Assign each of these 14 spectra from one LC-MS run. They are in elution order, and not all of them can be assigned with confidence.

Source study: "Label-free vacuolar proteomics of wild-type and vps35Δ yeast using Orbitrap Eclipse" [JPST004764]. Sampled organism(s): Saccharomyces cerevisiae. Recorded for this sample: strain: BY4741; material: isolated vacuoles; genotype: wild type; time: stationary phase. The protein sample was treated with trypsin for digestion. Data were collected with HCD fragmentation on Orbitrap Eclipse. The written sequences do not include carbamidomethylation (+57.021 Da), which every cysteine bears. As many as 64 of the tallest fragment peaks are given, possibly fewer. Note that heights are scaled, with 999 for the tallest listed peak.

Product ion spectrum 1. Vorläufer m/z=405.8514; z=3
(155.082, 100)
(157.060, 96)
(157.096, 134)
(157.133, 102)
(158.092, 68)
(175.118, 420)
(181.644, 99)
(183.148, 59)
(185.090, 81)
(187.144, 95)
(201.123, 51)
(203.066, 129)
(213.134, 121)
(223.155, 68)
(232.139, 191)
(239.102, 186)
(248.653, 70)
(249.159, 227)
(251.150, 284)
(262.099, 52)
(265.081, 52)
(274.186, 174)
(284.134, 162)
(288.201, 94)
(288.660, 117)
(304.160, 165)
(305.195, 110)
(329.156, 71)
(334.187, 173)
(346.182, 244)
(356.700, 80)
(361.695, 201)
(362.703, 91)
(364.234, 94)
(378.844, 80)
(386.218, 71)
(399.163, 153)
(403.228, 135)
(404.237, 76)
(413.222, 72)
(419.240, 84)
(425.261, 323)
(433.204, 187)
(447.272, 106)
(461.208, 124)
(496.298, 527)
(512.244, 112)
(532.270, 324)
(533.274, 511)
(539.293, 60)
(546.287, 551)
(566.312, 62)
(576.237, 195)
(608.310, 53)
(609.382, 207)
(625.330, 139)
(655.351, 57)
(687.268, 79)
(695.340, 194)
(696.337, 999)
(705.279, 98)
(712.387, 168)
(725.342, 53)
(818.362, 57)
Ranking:
* M[Oxidation]LHLEDDNGR 90%
Modified residues: oxidation on M1
Error: -2.1 ppm
Explained intensity: 18%
Bond coverage: 7 of 9
Identified fragments:
mz,ion
158.09,y1-NH3
175.12,y1
232.14,y2
329.16,y3-NH3
334.19,b3-CH4SO
346.18,y3
447.27,b4-CH4SO
461.21,y4
576.24,y5
687.27,y6-H2O
705.28,y6
818.36,y7

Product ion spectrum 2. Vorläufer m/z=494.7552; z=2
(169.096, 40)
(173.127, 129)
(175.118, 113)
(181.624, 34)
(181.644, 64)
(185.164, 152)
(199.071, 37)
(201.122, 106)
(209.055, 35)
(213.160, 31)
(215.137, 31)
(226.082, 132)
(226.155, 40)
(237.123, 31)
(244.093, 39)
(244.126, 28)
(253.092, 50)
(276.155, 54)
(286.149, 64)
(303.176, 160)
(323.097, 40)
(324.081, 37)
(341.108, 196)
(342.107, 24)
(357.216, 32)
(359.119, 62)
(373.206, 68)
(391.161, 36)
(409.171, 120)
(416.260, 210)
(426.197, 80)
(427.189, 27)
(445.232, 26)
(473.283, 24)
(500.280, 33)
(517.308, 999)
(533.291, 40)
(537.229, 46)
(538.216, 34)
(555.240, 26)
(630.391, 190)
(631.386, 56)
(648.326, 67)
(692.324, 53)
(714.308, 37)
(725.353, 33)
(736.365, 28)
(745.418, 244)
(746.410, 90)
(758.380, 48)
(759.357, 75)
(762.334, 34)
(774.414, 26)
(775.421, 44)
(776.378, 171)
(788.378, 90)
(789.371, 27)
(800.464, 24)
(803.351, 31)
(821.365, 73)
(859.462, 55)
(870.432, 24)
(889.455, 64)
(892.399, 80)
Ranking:
* ENDITIQR 99%
Modified residues: none
Error: -2.7 ppm
Explained intensity: 49%
Bond coverage: 7 of 7
Identified fragments:
mz,ion
175.12,y1
215.14,internal-IT
226.08,b2-H2O
244.09,b2
286.15,y2-NH3
303.18,y2
341.11,b3-H2O
359.12,b3
416.26,y3
500.28,y4-NH3
517.31,y4
555.24,b5-H2O
630.39,y5
745.42,y6
859.46,y7

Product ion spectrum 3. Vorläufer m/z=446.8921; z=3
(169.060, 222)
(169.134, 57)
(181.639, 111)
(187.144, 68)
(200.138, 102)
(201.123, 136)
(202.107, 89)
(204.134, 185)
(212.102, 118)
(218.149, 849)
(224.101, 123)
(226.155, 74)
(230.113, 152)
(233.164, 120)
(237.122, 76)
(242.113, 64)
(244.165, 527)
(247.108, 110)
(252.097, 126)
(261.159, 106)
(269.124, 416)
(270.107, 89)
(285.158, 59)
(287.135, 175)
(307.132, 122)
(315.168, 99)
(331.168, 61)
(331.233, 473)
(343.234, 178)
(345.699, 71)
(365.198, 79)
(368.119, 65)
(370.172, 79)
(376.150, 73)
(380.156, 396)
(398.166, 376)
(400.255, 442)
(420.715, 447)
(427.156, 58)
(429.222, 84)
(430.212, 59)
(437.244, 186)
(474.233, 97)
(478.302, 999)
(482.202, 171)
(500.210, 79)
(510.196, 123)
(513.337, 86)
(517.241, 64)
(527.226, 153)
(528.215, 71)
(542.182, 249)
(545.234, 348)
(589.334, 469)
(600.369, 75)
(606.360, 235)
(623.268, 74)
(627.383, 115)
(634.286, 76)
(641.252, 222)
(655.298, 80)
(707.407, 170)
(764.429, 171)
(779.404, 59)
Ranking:
* SSHDDVANGIVPK 90%
Modified residues: none
Error: -2.3 ppm
Explained intensity: 13%
Bond coverage: 7 of 12
Identified fragments:
mz,ion
226.16,y2-H2O
244.17,y2
343.23,y3
427.16,b4
513.34,y5
542.18,b5
627.38,y6
641.25,b6
Likely interfering peptide: EGTQFLAK (2+, m/z 447.24): y2 218.15, y3 331.23, y4 478.30, y5 606.36, y6 707.41, y7 764.43

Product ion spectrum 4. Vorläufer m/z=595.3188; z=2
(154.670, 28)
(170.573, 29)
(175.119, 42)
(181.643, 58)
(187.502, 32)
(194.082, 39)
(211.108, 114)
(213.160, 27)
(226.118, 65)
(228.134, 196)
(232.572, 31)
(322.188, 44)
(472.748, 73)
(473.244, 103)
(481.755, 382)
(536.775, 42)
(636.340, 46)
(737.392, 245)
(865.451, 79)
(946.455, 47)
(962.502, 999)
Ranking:
* VQPQTSNIFR 99%
Modified residues: none
Error: -1.7 ppm
Explained intensity: 89%
Bond coverage: 6 of 9
Identified fragments:
mz,ion
175.12,y1
211.11,b2-NH3
226.12,internal-QP
228.13,b2
322.19,y2
472.75,y8-H2O++
473.24,y8-NH3++
481.76,y8++
536.78,y9-H2O++
636.34,y5
737.39,y6
865.45,y7
962.50,y8

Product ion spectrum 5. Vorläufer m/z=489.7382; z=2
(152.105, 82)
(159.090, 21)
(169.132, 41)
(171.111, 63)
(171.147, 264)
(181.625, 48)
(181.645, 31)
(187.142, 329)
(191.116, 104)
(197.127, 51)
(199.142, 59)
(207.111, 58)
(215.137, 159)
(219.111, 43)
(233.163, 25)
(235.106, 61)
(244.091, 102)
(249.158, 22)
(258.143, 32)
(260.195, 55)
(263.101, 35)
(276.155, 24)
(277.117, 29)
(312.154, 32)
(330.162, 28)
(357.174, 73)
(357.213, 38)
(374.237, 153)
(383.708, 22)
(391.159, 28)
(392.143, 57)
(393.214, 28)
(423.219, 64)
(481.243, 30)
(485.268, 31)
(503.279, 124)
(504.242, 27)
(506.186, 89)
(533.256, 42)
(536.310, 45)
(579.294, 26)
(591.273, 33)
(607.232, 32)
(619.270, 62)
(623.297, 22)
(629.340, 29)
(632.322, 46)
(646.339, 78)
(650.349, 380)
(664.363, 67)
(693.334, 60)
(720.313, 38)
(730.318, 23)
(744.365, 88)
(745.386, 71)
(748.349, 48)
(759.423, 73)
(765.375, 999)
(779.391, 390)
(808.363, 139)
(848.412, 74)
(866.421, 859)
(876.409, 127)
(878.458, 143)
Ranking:
* GLDNWM[Oxidation]VK 90%
Modified residues: oxidation on M6
Error: -2.3 ppm
Explained intensity: 7%
Bond coverage: 4 of 7
Identified fragments:
mz,ion
159.09,imm. W
171.11,b2
258.14,a3
393.21,y3
579.29,y4
629.34,y5-CH4SO
693.33,y5
744.37,y6-CH4SO
808.36,y6
Likely interfering peptide: LTDFENLK (2+, m/z 490.26): b2 215.14, y2 260.20, b3 330.16, y3 374.24, y4 503.28, y5 650.35, b6 720.31, y6 765.38, y7 866.42

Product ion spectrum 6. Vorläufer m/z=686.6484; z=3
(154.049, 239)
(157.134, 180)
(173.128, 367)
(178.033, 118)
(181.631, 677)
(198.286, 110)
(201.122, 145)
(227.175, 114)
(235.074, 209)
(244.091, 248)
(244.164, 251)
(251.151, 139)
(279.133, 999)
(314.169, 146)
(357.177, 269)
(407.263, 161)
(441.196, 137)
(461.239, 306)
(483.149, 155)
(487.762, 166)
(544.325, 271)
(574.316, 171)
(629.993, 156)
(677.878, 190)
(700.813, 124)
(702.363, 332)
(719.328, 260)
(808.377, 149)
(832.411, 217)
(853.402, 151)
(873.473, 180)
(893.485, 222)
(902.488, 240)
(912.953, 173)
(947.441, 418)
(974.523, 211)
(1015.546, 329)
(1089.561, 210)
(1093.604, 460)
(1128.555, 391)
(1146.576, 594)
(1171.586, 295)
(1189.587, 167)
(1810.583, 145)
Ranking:
* SM[Oxidation]TM[Oxidation]IGCVGDTDTIHLFK 90%
Modified residues: oxidation on M2 and oxidation on M4
Error: -1.7 ppm
Explained intensity: 24%
Bond coverage: 8 of 17
Identified fragments:
mz,ion
235.07,b2
407.26,y3
483.15,b4
487.76,y8++
544.33,y4
853.40,y15-NH3++
873.47,y7
974.52,y8
1089.56,y9
1128.56,y10-H2O
1146.58,y10

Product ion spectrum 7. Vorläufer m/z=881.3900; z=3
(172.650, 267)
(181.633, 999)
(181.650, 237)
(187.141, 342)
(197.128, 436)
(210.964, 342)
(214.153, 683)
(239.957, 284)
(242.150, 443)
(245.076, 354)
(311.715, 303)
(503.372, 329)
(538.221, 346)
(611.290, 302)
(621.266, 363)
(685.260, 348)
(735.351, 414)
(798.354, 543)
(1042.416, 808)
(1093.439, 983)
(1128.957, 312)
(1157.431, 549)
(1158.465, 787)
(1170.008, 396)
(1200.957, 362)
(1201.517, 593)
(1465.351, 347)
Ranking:
* QIGGWEDKDELTLDDELM[Oxidation]DM[Oxidation]TR 90%
Modified residues: oxidation on M18 and oxidation on M20
Error: -1.6 ppm
Explained intensity: 41%
Bond coverage: 6 of 21
Identified fragments:
mz,ion
214.15,a2
242.15,b2
538.22,y4
621.27,y5-CH4SO
685.26,y5
798.35,y6
1042.42,y8
1093.44,y9-CH4SO
1157.43,y9

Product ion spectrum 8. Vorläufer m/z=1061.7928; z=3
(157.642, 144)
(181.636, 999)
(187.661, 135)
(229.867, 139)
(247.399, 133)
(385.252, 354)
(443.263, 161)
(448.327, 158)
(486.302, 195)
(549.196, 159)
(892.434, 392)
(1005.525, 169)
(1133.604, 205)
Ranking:
* SNNDYYDFM[Oxidation]VGNNTGNNNQLNEYTPLR 60%
Identified fragments:
mz,ion
385.25,y3
486.30,y4
1005.53,y8
1133.60,y9

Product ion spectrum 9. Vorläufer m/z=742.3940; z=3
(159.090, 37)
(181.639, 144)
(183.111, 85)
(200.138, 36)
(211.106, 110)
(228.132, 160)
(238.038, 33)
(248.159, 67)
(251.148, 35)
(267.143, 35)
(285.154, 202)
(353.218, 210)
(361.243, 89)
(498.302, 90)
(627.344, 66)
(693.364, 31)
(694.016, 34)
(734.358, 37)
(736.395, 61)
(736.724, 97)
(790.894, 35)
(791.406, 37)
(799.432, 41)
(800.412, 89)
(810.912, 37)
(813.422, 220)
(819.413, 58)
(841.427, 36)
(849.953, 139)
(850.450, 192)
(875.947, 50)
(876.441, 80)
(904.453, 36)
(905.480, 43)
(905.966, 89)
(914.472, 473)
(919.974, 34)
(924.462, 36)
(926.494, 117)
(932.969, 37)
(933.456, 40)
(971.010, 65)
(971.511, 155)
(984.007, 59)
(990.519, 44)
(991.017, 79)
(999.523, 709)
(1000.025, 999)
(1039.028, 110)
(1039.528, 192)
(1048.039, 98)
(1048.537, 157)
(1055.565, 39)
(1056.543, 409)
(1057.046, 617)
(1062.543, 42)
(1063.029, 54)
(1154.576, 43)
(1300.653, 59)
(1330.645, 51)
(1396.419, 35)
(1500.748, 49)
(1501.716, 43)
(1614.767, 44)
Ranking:
* INGIEVRPYEQIWEHLTK 99%
Modified residues: none
Error: -1.7 ppm
Explained intensity: 73%
Bond coverage: 11 of 17
Identified fragments:
mz,ion
159.09,imm. W
200.14,a2
211.11,b2-NH3
228.13,b2
248.16,y2
251.15,internal-HL
267.14,b3-H2O
285.15,b3
361.24,y3
498.30,y4
627.34,y5
736.40,precursor-H2O+++
736.72,precursor-NH3+++
791.41,b13-NH3++
800.41,y12++
813.42,y6
841.43,y13-NH3++
849.95,y13++
850.45,y13++ isotope
905.97,y14-NH3++
914.47,y14++
924.46,b15-NH3++
932.97,b15++
971.01,y15++
990.52,y16-H2O++
991.02,y16-NH3++
999.52,y16++
1000.03,y16++ isotope
1048.04,y17-NH3++
1048.54,y17-NH3++ isotope
1056.54,y17++
1057.05,y17++ isotope
1154.58,b10-NH3

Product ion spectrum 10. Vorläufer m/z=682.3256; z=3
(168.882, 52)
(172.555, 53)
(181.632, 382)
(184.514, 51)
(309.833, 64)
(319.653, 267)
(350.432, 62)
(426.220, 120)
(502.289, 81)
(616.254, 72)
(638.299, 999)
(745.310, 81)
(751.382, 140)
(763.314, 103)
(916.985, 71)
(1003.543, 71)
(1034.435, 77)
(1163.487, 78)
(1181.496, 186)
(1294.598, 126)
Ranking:
* EWYHFPSSFLLPDNHR 90%
Modified residues: none
Error: -2.0 ppm
Explained intensity: 72%
Bond coverage: 7 of 15
Identified fragments:
mz,ion
319.65,y5++
426.22,y3
616.25,b4
638.30,y5
745.31,b5-H2O
751.38,y6
763.31,b5
1034.44,b8
1163.49,b9-H2O
1181.50,b9
1294.60,b10

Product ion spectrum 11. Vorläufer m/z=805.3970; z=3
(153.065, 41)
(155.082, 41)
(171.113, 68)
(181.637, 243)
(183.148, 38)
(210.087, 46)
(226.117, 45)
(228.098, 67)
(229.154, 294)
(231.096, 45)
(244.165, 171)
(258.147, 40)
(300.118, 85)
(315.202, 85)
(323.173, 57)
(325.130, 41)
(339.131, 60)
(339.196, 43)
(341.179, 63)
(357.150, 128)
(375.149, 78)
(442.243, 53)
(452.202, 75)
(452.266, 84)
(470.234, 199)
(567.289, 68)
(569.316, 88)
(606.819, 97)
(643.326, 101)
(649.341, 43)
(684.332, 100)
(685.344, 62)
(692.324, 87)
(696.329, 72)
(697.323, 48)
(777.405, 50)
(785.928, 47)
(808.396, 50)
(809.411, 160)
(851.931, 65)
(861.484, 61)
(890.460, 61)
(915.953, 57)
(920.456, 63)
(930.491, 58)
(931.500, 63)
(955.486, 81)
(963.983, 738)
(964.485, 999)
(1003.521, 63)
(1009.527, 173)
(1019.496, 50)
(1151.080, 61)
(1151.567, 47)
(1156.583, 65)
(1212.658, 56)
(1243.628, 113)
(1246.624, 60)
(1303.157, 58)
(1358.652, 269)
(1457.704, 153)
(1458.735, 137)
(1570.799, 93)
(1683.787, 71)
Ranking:
* IGSTEPGAMLVDSFSLLEDHAPK 99%
Modified residues: none
Error: -5.9 ppm
Explained intensity: 52%
Bond coverage: 15 of 22
Identified fragments:
mz,ion
171.11,b2
226.12,internal-PGA
244.17,y2
258.15,b3
315.20,y3
341.18,b4-H2O
375.15,internal-GSTE
452.27,y4
567.29,y5
696.33,y6
777.41,y14-NH3++
809.41,y7
963.98,y18++
964.49,y18++ isotope
1009.53,y9
1019.50,y19-H2O++
1156.58,y10
1243.63,y11
1358.65,y12
1457.70,y13
1570.80,y14

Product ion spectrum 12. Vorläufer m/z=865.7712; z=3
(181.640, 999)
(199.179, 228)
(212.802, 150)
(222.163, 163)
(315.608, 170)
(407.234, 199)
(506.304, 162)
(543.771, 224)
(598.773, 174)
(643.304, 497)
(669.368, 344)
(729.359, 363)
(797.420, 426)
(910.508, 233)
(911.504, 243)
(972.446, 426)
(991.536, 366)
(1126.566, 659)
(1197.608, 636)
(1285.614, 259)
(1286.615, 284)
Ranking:
* KPM[Oxidation]NEIENLEALASEIQYVM[Oxidation]LK 90%
Modified residues: oxidation on M3 and oxidation on M20
Error: -2.1 ppm
Explained intensity: 68%
Bond coverage: 10 of 21
Identified fragments:
mz,ion
407.23,y3
506.30,y4
598.77,b10-H2O++
643.30,b11++
669.37,y5
729.36,b6
797.42,y6
910.51,y7
911.50,y7 isotope
972.45,b8
1126.57,y9
1197.61,y10
1285.61,b11
1286.62,b11 isotope

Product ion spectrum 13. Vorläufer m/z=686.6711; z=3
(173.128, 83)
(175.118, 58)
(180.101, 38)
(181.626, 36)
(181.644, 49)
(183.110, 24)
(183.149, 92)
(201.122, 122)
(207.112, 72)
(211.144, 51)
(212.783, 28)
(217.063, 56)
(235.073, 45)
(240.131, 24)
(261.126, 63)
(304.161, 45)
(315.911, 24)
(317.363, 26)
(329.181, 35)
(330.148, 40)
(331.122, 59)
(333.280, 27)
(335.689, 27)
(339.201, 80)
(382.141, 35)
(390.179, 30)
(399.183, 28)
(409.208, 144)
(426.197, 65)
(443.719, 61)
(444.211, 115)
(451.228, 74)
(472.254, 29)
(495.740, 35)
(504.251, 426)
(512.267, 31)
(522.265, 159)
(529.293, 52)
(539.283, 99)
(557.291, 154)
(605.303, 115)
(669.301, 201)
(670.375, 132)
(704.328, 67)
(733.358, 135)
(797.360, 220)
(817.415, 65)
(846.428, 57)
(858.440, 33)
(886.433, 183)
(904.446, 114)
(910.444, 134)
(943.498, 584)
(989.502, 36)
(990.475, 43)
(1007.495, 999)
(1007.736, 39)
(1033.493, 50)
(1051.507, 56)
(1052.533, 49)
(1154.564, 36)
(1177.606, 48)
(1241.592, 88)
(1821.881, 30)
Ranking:
* LSGADILM[Oxidation]SFPLQM[Oxidation]AFER 99%
Modified residues: oxidation on M8 and oxidation on M14
Error: -2.3 ppm
Explained intensity: 85%
Bond coverage: 15 of 17
Identified fragments:
mz,ion
173.13,a2
175.12,y1
183.11,b2-H2O
183.15,internal-PL-CO
201.12,b2
211.14,internal-PL
217.06,internal-M[Oxidation]S-H2O
235.07,internal-M[Oxidation]S
240.13,b3-H2O
261.13,internal-LM[Oxidation]
304.16,y2
329.18,b4
331.12,internal-SGAD
339.20,internal-PLQ
382.14,internal-M[Oxidation]SF
390.18,y6-H2O++
399.18,y6++
426.20,b5-H2O
444.21,b5
451.23,y3
472.25,y8-CH4SO++
495.74,y8-NH3++
504.25,y8++
522.27,y4
529.29,a6
539.28,b6-H2O
557.29,b6
605.30,y5-CH4SO
669.30,y5
670.38,b7
733.36,y6-CH4SO
797.36,y6
817.42,b8
886.43,b9-H2O
904.45,b9
910.44,y7
943.50,y8-CH4SO
990.48,y8-NH3
1007.50,y8
1033.49,b10-H2O
1051.51,b10
1154.56,y9
1241.59,y10

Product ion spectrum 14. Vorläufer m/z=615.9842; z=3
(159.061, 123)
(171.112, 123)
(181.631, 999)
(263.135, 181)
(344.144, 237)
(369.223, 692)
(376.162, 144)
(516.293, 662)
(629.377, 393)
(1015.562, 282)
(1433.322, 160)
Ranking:
* DDLITCLTGEVIFPPR 90%
Modified residues: only the fixed ones
Error: -1.9 ppm
Explained intensity: 57%
Bond coverage: 5 of 15
Identified fragments:
mz,ion
344.14,b3
369.22,y3
516.29,y4
629.38,y5
1015.56,y9